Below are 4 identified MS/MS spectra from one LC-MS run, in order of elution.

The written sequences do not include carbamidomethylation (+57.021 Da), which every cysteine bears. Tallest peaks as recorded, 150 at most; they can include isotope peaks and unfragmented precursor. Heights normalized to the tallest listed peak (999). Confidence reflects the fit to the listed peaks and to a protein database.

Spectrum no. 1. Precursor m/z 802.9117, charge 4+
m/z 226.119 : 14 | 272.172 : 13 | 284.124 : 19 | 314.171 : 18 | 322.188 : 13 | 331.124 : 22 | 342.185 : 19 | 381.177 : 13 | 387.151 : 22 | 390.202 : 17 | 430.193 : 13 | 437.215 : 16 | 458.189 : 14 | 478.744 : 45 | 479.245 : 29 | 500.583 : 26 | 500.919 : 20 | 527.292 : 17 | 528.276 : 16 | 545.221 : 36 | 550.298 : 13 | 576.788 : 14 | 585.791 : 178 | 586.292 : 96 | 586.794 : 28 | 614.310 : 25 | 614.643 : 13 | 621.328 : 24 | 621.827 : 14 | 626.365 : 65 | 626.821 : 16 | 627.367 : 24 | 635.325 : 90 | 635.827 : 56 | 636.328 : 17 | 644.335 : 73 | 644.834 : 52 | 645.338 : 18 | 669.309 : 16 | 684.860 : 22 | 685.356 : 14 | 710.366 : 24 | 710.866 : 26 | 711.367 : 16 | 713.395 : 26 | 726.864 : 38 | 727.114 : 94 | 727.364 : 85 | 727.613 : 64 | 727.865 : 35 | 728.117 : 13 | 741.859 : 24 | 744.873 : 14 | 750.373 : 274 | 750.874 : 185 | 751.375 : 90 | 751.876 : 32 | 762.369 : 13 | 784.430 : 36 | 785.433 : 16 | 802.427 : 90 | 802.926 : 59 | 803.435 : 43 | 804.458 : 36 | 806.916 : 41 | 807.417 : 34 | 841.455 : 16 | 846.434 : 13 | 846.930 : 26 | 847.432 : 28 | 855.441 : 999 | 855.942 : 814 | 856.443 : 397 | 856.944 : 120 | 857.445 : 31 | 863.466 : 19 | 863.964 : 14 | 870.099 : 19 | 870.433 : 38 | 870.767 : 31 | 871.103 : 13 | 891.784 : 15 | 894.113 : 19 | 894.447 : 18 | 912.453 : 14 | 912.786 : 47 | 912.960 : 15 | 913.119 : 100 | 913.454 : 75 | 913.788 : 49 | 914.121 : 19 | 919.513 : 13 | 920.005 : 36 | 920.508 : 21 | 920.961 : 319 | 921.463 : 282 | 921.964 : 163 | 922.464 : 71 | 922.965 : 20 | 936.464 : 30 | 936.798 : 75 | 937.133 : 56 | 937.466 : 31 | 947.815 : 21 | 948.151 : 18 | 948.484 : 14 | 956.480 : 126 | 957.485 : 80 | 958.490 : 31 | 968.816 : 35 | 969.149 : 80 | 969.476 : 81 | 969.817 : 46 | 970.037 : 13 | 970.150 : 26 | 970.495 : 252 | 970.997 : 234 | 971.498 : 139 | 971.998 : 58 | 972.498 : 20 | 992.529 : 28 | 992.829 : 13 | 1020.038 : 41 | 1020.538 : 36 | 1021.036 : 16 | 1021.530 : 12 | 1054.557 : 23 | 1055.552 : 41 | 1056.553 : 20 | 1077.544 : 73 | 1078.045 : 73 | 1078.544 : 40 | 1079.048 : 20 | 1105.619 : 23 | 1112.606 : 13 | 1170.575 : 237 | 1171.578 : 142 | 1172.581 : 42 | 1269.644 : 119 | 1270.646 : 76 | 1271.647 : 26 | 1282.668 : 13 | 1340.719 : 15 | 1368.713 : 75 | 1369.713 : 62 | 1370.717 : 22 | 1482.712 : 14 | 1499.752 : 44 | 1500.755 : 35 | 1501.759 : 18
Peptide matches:
1. IRQEVSAGDVDVVMPIPDSSRPAAMQVANR [0.99]
Elemental formula: C134H226N42O45S2 | Monoisotopic mass: 3207.6129 Da | Explained intensity: 77% | Protein: Amidophosphoribosyltransferase (purF, Q0K8I2)
Annotated peaks:
| m/z | ion |
|---|---|
| 644.335 | y12++ |
| 500.583 | y14+++ |
| 806.916 | y15++ |
| 920.961 | y17++ |
| 614.310 | y17+++ |
| 970.495 | y18++ |
| 1020.038 | y19++ |
| 1077.544 | y20++ |
| 527.292 | b4 |
| 626.365 | b5 |
| 713.395 | b6 |
| 784.430 | b7 |
| 841.455 | b8 |
| 956.480 | b9 |
| 478.744 | b9++ |
| 1055.552 | b10 |
| 528.276 | b10++ |
| 1170.575 | b11 |
| 585.791 | b11++ |
| 1269.644 | b12 |
| 635.325 | b12++ |
| 1368.713 | b13 |
| 684.860 | b13++ |
| 1499.752 | b14 |
| 750.373 | b14++ |
| 855.441 | b16++ |
| 912.453 | y17-NH3++ |
| 576.788 | b11-H2O++ |
| 846.930 | b16-NH3++ |
| 1340.719 | a13 |
| 314.171 | internal VDV |
| 331.124 | internal SAGD |
| 342.185 | internal MPI |
| 387.151 | internal GDVD |
| 479.245 | b9++ M+1 |
| 500.919 | y14+++ M+1 |
| 586.292 | b11++ M+1 |
| 586.794 | b11++ M+2 |
| 614.643 | y17+++ M+1 |
| 627.367 | b5 M+1 |
| 635.827 | b12++ M+1 |
| 636.328 | b12++ M+2 |
| 644.834 | y12++ M+1 |
| 645.338 | y12++ M+2 |
| 685.356 | b13++ M+1 |
| 750.874 | b14++ M+1 |
| 751.375 | b14++ M+2 |
| 751.876 | b14++ M+3 |
| 785.433 | b7 M+1 |
| 807.417 | y15++ M+1 |
| 847.432 | b16-NH3++ M+1 |
| 855.942 | b16++ M+1 |
| 856.443 | b16++ M+2 |
| 856.944 | b16++ M+3 |
| 912.960 | y17-NH3++ M+1 |
| 921.463 | y17++ M+1 |
| 921.964 | y17++ M+2 |
| 922.464 | y17++ M+3 |
| 957.485 | b9 M+1 |
| 958.490 | b9 M+2 |
| 970.997 | y18++ M+1 |
| 971.498 | y18++ M+2 |
| 971.998 | y18++ M+3 |
| 1020.538 | y19++ M+1 |
| 1021.036 | y19++ M+2 |
| 1021.530 | y19++ M+3 |
| 1056.553 | b10 M+1 |
| 1078.045 | y20++ M+1 |
| 1078.544 | y20++ M+2 |
| 1079.048 | y20++ M+3 |
| 1171.578 | b11 M+1 |
| 1172.581 | b11 M+2 |
| 1270.646 | b12 M+1 |
| 1271.647 | b12 M+2 |
| 1369.713 | b13 M+1 |
| 1370.717 | b13 M+2 |
| 1500.755 | b14 M+1 |
| 1501.759 | b14 M+2 |

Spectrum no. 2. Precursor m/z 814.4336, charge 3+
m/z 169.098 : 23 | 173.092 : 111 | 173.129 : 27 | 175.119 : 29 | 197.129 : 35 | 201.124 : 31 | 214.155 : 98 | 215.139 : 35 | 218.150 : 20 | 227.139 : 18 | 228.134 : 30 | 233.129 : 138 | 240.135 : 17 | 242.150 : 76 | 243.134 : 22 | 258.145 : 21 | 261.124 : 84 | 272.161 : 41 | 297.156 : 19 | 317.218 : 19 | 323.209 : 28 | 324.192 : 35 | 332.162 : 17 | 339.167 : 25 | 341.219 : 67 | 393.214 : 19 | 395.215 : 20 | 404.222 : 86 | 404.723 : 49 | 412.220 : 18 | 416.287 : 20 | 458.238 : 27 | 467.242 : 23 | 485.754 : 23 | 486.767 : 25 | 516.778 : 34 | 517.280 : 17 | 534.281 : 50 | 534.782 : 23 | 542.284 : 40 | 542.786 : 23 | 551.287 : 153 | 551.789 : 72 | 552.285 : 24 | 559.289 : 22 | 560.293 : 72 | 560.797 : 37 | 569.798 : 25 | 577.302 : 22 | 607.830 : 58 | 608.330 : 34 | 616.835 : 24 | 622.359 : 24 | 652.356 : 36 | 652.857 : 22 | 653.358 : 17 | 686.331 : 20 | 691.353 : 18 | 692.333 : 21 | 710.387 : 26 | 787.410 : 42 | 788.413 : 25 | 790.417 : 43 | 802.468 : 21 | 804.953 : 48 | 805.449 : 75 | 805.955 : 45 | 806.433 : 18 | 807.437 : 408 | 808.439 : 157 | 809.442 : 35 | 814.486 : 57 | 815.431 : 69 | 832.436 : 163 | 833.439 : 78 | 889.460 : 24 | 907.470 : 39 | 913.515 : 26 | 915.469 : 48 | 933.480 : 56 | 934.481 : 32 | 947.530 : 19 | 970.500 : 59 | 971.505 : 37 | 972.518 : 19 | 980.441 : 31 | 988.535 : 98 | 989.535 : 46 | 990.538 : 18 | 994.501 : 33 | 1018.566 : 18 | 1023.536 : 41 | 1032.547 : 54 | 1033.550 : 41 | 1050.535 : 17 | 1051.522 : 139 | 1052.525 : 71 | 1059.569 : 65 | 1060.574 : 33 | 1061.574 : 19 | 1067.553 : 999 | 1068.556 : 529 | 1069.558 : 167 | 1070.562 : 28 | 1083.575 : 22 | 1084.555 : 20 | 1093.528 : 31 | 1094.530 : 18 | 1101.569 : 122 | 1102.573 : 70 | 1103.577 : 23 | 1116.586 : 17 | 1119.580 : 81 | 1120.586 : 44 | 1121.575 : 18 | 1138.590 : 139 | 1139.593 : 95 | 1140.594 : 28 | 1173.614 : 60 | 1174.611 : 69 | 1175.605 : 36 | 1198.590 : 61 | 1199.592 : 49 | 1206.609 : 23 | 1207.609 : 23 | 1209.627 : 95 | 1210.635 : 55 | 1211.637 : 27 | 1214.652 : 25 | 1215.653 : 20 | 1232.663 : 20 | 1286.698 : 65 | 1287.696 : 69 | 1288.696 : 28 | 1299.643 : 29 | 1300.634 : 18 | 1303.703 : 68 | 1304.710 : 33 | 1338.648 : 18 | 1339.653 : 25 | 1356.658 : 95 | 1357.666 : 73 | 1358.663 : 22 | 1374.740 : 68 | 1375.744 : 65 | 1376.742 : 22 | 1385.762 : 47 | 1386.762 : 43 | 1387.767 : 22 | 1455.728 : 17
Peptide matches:
1. EINPHTIQVSLAAPYPGTTLYR [0.99]
Elemental formula: C111H173N29O33 | Monoisotopic mass: 2440.2751 Da | Explained intensity: 63% | Protein: Hopanoid biosynthesis associated radical SAM protein HpnJ (hpnJ, Q0JZ70)
Annotated peaks:
| m/z | ion |
|---|---|
| 175.119 | y1 |
| 710.387 | y6 |
| 807.437 | y7 |
| 404.222 | y7++ |
| 970.500 | y8 |
| 485.754 | y8++ |
| 1067.553 | y9 |
| 534.281 | y9++ |
| 1138.590 | y10 |
| 569.798 | y10++ |
| 1209.627 | y11 |
| 243.134 | b2 |
| 692.333 | b6 |
| 933.480 | b8 |
| 467.242 | b8++ |
| 1032.547 | b9 |
| 516.778 | b9++ |
| 1119.580 | b10 |
| 560.293 | b10++ |
| 1232.663 | b11 |
| 616.835 | b11++ |
| 1303.703 | b12 |
| 652.356 | b12++ |
| 1374.740 | b13 |
| 790.417 | y7-NH3 |
| 395.215 | y7-H2O++ |
| 1050.535 | y9-NH3 |
| 339.167 | b3-H2O |
| 787.410 | b7-H2O |
| 915.469 | b8-H2O |
| 458.238 | b8-H2O++ |
| 1101.569 | b10-H2O |
| 551.287 | b10-H2O++ |
| 1214.652 | b11-H2O |
| 607.830 | b11-H2O++ |
| 215.139 | a2 |
| 169.098 | internal AP |
| 173.129 | internal SL-CO |
| 201.124 | internal SL |
| 228.134 | internal IN |
| 233.129 | internal PY-CO |
| 240.135 | internal AAP |
| 261.124 | internal PY |
| 272.161 | internal SLA |
| 332.162 | internal APY |
| 404.723 | y7++ M+1 |
| 517.280 | b9++ M+1 |
| 534.782 | y9++ M+1 |
| 551.789 | b10-H2O++ M+1 |
| 560.797 | b10++ M+1 |
| 608.330 | b11-H2O++ M+1 |
| 652.857 | b12++ M+1 |
| 653.358 | b12++ M+2 |
| 788.413 | b7-H2O M+1 |
| 808.439 | y7 M+1 |
| 809.442 | y7 M+2 |
| 934.481 | b8 M+1 |
| 971.505 | y8 M+1 |
| 1033.550 | b9 M+1 |
| 1068.556 | y9 M+1 |
| 1069.558 | y9 M+2 |
| 1070.562 | y9 M+3 |
| 1102.573 | b10-H2O M+1 |
| 1103.577 | b10-H2O M+2 |
| 1120.586 | b10 M+1 |
| 1139.593 | y10 M+1 |
| 1140.594 | y10 M+2 |
| 1210.635 | y11 M+1 |
| 1211.637 | y11 M+2 |
| 1215.653 | b11-H2O M+1 |
| 1304.710 | b12 M+1 |
| 1375.744 | b13 M+1 |
| 1376.742 | b13 M+2 |
Likely co-fragmented peptide: QIVLNAGEEASVVVAK (2+, m/z 813.96): y2 218.150, b2 242.150, y3 317.218, b3 341.219, y4 416.287, y8 802.468, y10 988.535, y11 1059.569, y12 1173.614, y13 1286.698, y14 1385.762

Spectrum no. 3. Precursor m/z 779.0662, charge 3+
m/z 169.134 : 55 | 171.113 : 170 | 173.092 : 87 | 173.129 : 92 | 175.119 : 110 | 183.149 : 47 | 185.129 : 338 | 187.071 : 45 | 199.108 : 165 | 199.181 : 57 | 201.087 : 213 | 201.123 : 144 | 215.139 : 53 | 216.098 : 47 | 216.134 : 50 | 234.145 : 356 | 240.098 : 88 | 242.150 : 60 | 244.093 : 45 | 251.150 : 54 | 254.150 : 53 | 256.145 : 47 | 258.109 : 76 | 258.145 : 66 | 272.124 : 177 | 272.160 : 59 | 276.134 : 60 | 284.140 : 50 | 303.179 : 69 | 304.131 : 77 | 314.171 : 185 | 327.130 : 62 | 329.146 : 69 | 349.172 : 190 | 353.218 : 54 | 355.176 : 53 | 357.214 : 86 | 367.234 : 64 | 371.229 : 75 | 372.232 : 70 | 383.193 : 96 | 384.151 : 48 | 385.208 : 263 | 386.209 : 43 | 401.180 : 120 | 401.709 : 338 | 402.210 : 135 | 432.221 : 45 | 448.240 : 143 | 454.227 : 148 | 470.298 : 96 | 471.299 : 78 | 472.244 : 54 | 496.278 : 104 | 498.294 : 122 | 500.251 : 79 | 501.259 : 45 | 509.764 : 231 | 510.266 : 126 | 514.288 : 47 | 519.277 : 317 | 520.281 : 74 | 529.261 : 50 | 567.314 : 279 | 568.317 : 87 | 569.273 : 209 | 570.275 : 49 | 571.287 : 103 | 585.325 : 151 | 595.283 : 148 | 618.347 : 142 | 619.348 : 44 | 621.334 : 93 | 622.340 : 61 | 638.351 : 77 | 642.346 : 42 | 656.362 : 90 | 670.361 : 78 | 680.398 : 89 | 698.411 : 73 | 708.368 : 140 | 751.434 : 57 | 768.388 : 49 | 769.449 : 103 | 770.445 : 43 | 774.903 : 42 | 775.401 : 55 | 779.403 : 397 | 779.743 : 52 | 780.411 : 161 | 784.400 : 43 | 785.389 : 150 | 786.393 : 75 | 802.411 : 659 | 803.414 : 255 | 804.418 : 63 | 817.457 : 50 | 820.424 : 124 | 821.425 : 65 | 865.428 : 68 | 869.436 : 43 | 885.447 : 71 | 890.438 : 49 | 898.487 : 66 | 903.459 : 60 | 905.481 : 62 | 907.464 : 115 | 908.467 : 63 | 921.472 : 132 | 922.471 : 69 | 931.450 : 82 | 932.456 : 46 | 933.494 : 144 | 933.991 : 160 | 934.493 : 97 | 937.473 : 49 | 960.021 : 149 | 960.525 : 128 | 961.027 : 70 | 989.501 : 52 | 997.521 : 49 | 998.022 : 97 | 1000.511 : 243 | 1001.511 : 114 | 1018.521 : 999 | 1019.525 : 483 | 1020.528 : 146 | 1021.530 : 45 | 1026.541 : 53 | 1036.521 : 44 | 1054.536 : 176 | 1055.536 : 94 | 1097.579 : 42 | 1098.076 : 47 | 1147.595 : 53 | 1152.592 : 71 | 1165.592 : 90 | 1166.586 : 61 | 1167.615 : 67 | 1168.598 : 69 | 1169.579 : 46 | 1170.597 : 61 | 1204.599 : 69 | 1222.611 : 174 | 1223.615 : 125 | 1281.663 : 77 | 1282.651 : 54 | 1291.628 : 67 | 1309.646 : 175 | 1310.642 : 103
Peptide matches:
1. AGFQAIHLSEINFQALYEQR [0.90]
Elemental formula: C106H159N29O31 | Monoisotopic mass: 2334.1757 Da | Explained intensity: 9% | Protein: Protein-export protein SecB (secB, Q0KET5)
Annotated peaks:
| m/z | ion |
|---|---|
| 175.119 | y1 |
| 303.179 | y2 |
| 432.221 | y3 |
| 595.283 | y4 |
| 708.368 | y5 |
| 907.464 | y7 |
| 276.134 | b3 |
| 1054.536 | b10 |
| 1167.615 | b11 |
| 1281.663 | b12 |
| 890.438 | y7-NH3 |
| 865.428 | y14-H2O++ |
| 571.287 | b6-NH3 |
| 1036.521 | b10-H2O |
| 1026.541 | a10 |
| 908.467 | y7 M+1 |
| 1055.536 | b10 M+1 |
Likely co-fragmented peptide: IAESLSLAEQSGFPTWVAVDSK (3+, m/z 779.07): b2 185.129, y2 234.145, b3 314.171, y3 349.172, y4 448.240, b5 514.288, y5 519.277, y6 618.347

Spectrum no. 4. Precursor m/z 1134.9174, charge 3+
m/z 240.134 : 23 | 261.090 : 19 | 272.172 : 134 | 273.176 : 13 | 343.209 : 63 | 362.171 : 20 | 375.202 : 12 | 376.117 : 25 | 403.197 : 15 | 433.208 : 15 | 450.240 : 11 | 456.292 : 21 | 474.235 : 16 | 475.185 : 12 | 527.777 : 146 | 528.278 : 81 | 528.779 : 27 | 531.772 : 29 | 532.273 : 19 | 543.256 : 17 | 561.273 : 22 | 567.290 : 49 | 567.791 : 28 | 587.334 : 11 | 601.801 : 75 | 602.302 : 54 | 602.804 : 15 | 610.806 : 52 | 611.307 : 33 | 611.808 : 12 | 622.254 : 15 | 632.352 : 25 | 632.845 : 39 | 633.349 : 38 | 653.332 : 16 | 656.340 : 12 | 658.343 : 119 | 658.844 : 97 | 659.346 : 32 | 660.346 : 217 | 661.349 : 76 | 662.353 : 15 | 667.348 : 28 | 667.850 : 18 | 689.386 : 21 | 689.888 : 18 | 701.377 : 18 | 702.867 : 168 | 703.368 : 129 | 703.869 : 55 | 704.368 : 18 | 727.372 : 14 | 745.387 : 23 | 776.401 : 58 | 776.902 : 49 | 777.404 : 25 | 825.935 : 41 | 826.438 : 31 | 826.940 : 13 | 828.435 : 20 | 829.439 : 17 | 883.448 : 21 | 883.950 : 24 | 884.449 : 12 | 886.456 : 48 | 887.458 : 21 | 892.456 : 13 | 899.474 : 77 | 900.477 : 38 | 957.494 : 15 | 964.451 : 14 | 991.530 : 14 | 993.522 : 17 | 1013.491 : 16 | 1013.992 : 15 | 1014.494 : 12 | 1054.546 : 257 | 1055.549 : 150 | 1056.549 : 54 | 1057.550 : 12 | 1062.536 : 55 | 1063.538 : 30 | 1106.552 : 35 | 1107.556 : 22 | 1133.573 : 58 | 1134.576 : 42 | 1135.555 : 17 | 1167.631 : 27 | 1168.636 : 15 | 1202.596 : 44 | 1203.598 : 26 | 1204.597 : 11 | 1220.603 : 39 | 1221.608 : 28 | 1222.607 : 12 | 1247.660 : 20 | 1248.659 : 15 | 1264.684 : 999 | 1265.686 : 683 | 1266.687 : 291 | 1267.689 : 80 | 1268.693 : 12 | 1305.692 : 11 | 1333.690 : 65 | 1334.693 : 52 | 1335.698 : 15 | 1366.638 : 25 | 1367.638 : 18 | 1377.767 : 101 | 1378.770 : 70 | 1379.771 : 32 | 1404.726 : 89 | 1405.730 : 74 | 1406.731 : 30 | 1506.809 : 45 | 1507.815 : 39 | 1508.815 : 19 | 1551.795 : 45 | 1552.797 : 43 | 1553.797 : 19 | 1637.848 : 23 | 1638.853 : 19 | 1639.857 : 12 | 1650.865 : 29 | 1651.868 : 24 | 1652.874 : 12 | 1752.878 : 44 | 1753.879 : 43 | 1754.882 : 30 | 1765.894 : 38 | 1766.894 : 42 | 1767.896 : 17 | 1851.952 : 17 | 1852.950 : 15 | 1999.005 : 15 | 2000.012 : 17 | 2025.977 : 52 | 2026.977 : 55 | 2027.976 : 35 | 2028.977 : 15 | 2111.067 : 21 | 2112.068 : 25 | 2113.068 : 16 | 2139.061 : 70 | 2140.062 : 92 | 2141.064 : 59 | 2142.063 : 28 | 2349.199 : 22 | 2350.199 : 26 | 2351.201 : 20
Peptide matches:
1. REQFVPAAYASLAFVDMEIPLPAGQNMLAPR [0.99]
Elemental formula: C154H240N40O43S2 | Monoisotopic mass: 3401.7264 Da | Explained intensity: 95%
Annotated peaks:
| m/z | ion |
|---|---|
| 272.172 | y2 |
| 343.209 | y3 |
| 456.292 | y4 |
| 587.334 | y5 |
| 701.377 | y6 |
| 886.456 | y8 |
| 957.494 | y9 |
| 1054.546 | y10 |
| 527.777 | y10++ |
| 1167.631 | y11 |
| 1264.684 | y12 |
| 632.845 | y12++ |
| 1377.767 | y13 |
| 689.386 | y13++ |
| 1506.809 | y14 |
| 1637.848 | y15 |
| 1752.878 | y16 |
| 1851.952 | y17 |
| 1999.005 | y18 |
| 561.273 | b4 |
| 660.346 | b5 |
| 828.435 | b7 |
| 899.474 | b8 |
| 450.240 | b8++ |
| 1062.536 | b9 |
| 531.772 | b9++ |
| 567.290 | b10++ |
| 1220.603 | b11 |
| 610.806 | b11++ |
| 1333.690 | b12 |
| 667.348 | b12++ |
| 1404.726 | b13 |
| 702.867 | b13++ |
| 1551.795 | b14 |
| 776.401 | b14++ |
| 1650.865 | b15 |
| 825.935 | b15++ |
| 1765.894 | b16 |
| 883.448 | b16++ |
| 2025.977 | b18 |
| 1013.491 | b18++ |
| 2139.061 | b19 |
| 2349.199 | b21 |
| 1247.660 | y12-NH3 |
| 1202.596 | b11-H2O |
| 601.801 | b11-H2O++ |
| 658.343 | b12-H2O++ |
| 632.352 | a5 |
| 1305.692 | a12 |
| 2111.067 | a19 |
| 240.134 | internal PAA |
| 261.090 | internal ME |
| 362.171 | internal FVD |
| 375.202 | internal QFV |
| 376.117 | internal DME |
| 403.197 | internal PAAY |
| 433.208 | internal AFVD |
| 474.235 | internal PAAYA |
| 475.185 | internal VDME |
| 273.176 | y2 M+1 |
| 528.278 | y10++ M+1 |
| 528.779 | y10++ M+2 |
| 532.273 | b9++ M+1 |
| 567.791 | b10++ M+1 |
| 602.302 | b11-H2O++ M+1 |
| 602.804 | b11-H2O++ M+2 |
| 611.307 | b11++ M+1 |
| 611.808 | b11++ M+2 |
| 633.349 | y12++ M+1 |
| 658.844 | b12-H2O++ M+1 |
| 659.346 | b12-H2O++ M+2 |
| 661.349 | b5 M+1 |
| 662.353 | b5 M+2 |
| 667.850 | b12++ M+1 |
| 689.888 | y13++ M+1 |
| 703.368 | b13++ M+1 |
| 703.869 | b13++ M+2 |
| 704.368 | b13++ M+3 |
| 776.902 | b14++ M+1 |
| 777.404 | b14++ M+2 |
| 826.438 | b15++ M+1 |
| 826.940 | b15++ M+2 |
| 829.439 | b7 M+1 |
| 883.950 | b16++ M+1 |
| 884.449 | b16++ M+2 |
| 887.458 | y8 M+1 |
| 900.477 | b8 M+1 |
| 1013.992 | b18++ M+1 |
| 1014.494 | b18++ M+2 |
| 1055.549 | y10 M+1 |
| 1056.549 | y10 M+2 |
| 1057.550 | y10 M+3 |
| 1063.538 | b9 M+1 |
| 1168.636 | y11 M+1 |
| 1203.598 | b11-H2O M+1 |
| 1204.597 | b11-H2O M+2 |
| 1221.608 | b11 M+1 |
| 1222.607 | b11 M+2 |
| 1248.659 | y12-NH3 M+1 |
| 1265.686 | y12 M+1 |
| 1266.687 | y12 M+2 |
| 1267.689 | y12 M+3 |
| 1334.693 | b12 M+1 |
| 1335.698 | b12 M+2 |
| 1378.770 | y13 M+1 |
| 1379.771 | y13 M+2 |
| 1405.730 | b13 M+1 |
| 1406.731 | b13 M+2 |
| 1507.815 | y14 M+1 |
| 1508.815 | y14 M+2 |
| 1552.797 | b14 M+1 |
| 1553.797 | b14 M+2 |
| 1638.853 | y15 M+1 |
| 1639.857 | y15 M+2 |
| 1651.868 | b15 M+1 |
| 1652.874 | b15 M+2 |
| 1753.879 | y16 M+1 |
| 1754.882 | y16 M+2 |
| 1766.894 | b16 M+1 |
| 1767.896 | b16 M+2 |
| 1852.950 | y17 M+1 |
| 2000.012 | y18 M+1 |
| 2026.977 | b18 M+1 |
| 2027.976 | b18 M+2 |
| 2028.977 | b18 M+3 |
| 2112.068 | a19 M+1 |
| 2113.068 | a19 M+2 |
| 2140.062 | b19 M+1 |
| 2141.064 | b19 M+2 |
| 2142.063 | b19 M+3 |
| 2350.199 | b21 M+1 |
| 2351.201 | b21 M+2 |

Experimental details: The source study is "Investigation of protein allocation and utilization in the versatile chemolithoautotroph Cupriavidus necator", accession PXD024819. The sample was sourced from Cupriavidus necator H16. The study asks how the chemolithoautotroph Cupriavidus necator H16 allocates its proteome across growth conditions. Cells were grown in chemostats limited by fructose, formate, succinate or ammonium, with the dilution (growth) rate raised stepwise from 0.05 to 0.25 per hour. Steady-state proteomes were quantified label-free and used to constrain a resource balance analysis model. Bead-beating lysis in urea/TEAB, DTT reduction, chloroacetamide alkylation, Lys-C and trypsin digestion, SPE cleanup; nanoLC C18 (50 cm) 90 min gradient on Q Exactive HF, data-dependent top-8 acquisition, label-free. The sample: strain: H16 (DSM 428); genome: GCA_000009285.2; material: whole cells; setting: chemostat steady state; medium: minimal medium, ammonium limitation (fructose carbon source); dilution rate: 0.25 per hour. Protease used: trypsin. Instrument: Q Exactive HF (fragmentation by HCD).